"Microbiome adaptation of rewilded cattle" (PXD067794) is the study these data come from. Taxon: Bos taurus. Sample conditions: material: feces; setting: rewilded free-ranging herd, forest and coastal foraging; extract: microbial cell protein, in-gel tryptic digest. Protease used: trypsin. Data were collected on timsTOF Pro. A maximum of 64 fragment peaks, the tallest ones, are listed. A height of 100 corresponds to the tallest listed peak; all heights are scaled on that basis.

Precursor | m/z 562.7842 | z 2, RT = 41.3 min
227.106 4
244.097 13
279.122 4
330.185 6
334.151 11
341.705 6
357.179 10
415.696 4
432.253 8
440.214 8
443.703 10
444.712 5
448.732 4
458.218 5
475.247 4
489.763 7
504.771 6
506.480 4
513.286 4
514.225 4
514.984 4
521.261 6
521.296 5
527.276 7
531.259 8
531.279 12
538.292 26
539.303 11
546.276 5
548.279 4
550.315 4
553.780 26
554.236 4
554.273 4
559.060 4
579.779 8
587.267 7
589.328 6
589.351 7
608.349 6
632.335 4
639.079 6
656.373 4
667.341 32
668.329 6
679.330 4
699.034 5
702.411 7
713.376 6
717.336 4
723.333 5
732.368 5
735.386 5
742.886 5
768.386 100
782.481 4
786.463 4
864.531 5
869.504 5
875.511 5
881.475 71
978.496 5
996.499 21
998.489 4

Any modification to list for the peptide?
Yes (carbamidomethylation on the N-terminus).

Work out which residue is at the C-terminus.
Arginine, written R.

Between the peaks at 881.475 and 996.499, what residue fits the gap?
gap=115.024; residue=aspartate (D); residue mass=115.027

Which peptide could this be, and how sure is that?
[Carbamidomethyl]-ADLTEYLSR [highly likely]

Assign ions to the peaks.
b2: 244.10
b3: 357.18
b4-H2O: 440.21
b4: 458.22
y4: 538.29
precursor-H2O++: 553.78
precursor-NH3++: 554.27
b5: 587.27
y5: 667.34
y6: 768.39
y7: 881.48
y8-H2O: 978.50
y8: 996.50

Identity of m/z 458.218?
Ion: b4. m/z: 458.218. Corresponds to the first 4 residues (ADLT), charge 1+.

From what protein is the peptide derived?
Cytochrome b-c1 complex subunit 1, mitochondrial (UQCRC1, P31800), residues 214 to 222.